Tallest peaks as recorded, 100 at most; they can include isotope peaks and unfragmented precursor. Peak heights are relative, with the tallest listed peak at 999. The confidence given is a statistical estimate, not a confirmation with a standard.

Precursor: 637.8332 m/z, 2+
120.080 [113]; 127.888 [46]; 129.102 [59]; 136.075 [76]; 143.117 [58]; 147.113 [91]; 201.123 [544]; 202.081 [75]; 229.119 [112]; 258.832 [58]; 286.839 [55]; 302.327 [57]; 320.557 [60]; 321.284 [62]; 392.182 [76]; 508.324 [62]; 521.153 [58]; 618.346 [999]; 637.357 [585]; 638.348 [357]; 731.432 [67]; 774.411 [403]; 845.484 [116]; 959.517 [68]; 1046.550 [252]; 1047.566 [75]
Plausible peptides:
1. DLSNNLPSSSLK	0.90
2. DLSNNLPSSSIK	0.05
PTMs: none | Precursor mass error: +0.4 ppm | Explained intensity: 52% | Bond coverage: 6 of 11 | Precursor neutral mass: 1273.652 Da | Stretches of unproven order: D1-L2, P7-L11
Fragment matches (first sequence): 618.35 -> y6, 201.12 -> a2, 1046.55 -> y10, 845.48 -> y8, 229.12 -> b2, 147.11 -> y1, 202.08 -> int SN, 959.52 -> y9, 731.43 -> y7, 129.10 -> y1-H2O

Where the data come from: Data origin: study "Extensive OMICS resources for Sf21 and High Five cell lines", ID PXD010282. The study's record names Spodoptera frugiperda and Trichoplusia ni. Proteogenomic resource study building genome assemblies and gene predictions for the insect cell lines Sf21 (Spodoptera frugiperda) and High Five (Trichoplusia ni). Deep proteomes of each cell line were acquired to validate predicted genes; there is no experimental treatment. The sample: strain: High Five; material: cells; extract: tryptic peptides, high pH reversed-phase prefractionated; method: MaxQuant Andromeda peak list, HCD FTMS. Proteolytic enzyme: trypsin. Fragments with a clear isotope pattern were recalculated as singly charged ions.